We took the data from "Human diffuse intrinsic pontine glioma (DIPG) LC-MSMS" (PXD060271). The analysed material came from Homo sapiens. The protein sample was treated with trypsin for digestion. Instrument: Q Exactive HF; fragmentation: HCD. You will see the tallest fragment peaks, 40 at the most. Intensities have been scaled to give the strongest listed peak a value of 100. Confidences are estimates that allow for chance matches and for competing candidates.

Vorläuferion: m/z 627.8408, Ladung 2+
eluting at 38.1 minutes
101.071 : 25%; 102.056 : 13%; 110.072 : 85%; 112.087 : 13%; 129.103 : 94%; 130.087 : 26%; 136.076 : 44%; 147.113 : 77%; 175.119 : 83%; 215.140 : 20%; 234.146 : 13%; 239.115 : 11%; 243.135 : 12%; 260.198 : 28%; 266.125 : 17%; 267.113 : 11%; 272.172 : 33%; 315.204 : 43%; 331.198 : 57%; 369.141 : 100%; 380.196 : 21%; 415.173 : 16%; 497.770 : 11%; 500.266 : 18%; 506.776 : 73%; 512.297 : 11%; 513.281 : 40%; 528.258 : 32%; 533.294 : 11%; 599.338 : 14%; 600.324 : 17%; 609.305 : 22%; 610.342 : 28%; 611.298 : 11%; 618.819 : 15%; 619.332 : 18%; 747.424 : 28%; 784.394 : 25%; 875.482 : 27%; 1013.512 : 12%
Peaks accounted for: 147.113 = y1; 234.146 = y2; 331.198 = y3; 533.294 = y5; 747.424 = y7; 875.482 = y8; 506.776 = y9++; 243.135 = b2; 380.196 = b3; 609.305 = b5; 129.103 = y1-H2O; 130.087 = y1-NH3; 497.770 = y9-H2O++; 215.140 = a2; 619.332 = parent-NH3++; 101.071 = imm(Q); 102.056 = imm(E); 110.072 = imm(H)
ID: IEHQTITTPSK [0.99]
Mods: none
Formula: C54H91N15O19
Monoisotopic mass: 1253.6616 Da
Cleavages seen: 8 of 10
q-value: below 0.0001
Organism: Homo sapiens
Observed mass: 1253.667 Da
Residues the ladder does not order: I1-E2